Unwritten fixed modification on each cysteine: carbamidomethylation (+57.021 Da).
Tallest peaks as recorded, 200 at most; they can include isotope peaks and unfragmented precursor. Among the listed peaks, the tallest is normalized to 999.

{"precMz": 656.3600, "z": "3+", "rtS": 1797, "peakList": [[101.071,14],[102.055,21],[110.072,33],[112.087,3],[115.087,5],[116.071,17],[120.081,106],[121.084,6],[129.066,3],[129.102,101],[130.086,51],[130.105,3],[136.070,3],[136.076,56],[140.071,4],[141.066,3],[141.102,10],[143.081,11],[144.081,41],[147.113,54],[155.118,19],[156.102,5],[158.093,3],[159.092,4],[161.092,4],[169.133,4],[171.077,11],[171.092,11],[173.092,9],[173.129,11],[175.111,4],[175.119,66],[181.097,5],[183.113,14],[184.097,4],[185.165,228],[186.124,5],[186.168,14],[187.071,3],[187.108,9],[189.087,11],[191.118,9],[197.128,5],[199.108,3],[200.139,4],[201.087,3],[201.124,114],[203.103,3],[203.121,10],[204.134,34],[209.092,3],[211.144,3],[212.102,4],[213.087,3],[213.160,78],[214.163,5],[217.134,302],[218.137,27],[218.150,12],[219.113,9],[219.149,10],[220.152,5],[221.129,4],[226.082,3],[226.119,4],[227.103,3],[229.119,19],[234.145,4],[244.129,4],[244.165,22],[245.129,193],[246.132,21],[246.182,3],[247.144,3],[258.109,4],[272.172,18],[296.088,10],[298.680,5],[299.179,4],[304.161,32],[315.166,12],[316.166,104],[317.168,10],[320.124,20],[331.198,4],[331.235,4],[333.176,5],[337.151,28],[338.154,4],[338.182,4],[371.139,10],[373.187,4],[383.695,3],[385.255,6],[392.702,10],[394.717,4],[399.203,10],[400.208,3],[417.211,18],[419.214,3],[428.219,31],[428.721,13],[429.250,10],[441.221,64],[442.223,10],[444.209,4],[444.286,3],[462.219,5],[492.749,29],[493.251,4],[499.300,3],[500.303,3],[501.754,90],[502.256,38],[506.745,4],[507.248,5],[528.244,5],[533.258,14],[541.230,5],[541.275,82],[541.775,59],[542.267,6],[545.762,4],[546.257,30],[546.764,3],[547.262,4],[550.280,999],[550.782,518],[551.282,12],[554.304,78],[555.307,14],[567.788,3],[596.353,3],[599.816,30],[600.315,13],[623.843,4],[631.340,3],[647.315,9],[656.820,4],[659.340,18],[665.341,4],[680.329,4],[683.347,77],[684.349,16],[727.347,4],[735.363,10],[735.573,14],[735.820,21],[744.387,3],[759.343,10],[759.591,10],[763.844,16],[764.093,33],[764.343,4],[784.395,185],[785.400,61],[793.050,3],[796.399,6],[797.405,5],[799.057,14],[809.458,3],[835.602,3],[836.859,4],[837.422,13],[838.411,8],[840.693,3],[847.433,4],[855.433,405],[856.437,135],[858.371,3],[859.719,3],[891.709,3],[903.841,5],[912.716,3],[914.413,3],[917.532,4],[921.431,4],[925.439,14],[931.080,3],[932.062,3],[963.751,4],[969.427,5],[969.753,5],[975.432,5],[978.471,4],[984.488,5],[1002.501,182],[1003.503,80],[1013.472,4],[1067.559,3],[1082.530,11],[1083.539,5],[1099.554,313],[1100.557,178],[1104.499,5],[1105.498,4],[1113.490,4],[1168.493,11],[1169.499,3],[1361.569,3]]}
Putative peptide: (+43.01)-DLQKKLVPFATELHER (0.95)
PTMs: carbamylation on the N-terminus
Formula: C88H143N25O26
Theoretical neutral mass: 1966.0636 Da
Explained intensity: 80%
Residues the ladder does not order: D1-L6
Identified fragments: y1 = 175.119 | y2 = 304.161 | y3 = 441.221 | y4 = 554.304 | y5 = 683.347 | y6 = 784.395 | y6++ = 392.702 | y7 = 855.433 | y7++ = 428.219 | y8 = 1002.501 | y8++ = 501.754 | y9 = 1099.554 | y9++ = 550.280 | y10++ = 599.816 | y1-NH3 = 158.093 | y5-H2O = 665.341 | y6-H2O++ = 383.695 | y7-H2O = 837.422 | y7-NH3 = 838.411 | y7-H2O++ = 419.214 | y8-H2O = 984.488 | y8-H2O++ = 492.749 | y9-NH3 = 1082.530 | y9-H2O++ = 541.275 | a2 = 244.129 | int(VP-CO) = 169.133 | int(AT) = 173.092 | int(LV-CO) = 185.165 | int(FA-CO) = 191.118 | int(VP) = 197.128 | int(LV) = 213.160 | int(PF-CO) = 217.134 | int(FA) = 219.113 | int(PF) = 245.129 | int(PFA) = 316.166 | int(QKK) = 385.255 | int(PFAT) = 417.211 | int(PFATE) = 546.257 | int(PFATEL) = 659.340 | Q immonium = 101.071 | E immonium = 102.055 | H immonium = 110.072 | R-NH3 immonium = 112.087 | F immonium = 120.081 | F immonium isotope = 121.084 | int(LV-CO) isotope = 186.168 | int(LV) isotope = 214.163 | int(PF-CO) isotope = 218.137 | int(PF) isotope = 246.132 | int(PFA) isotope = 317.168 | y7++ isotope = 428.721 | y3 isotope = 442.223 | y8-H2O++ isotope = 493.251 | y8++ isotope = 502.256 | y9-H2O++ isotope = 541.775 | int(PFATE) isotope = 547.262 | y9++ isotope = 550.782 | y9++ 2nd isotope = 551.282 | y4 isotope = 555.307 | y10++ isotope = 600.315 | y5 isotope = 684.349 | y6 isotope = 785.400 | y7 isotope = 856.437 | y8 isotope = 1003.503 | y9-NH3 isotope = 1083.539 | y9 isotope = 1100.557

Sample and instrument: This one is from Homo sapiens. The sample: material: blood plasma; clinical group: obesity; extract: undepleted plasma digest. Fragmentation type: HCD.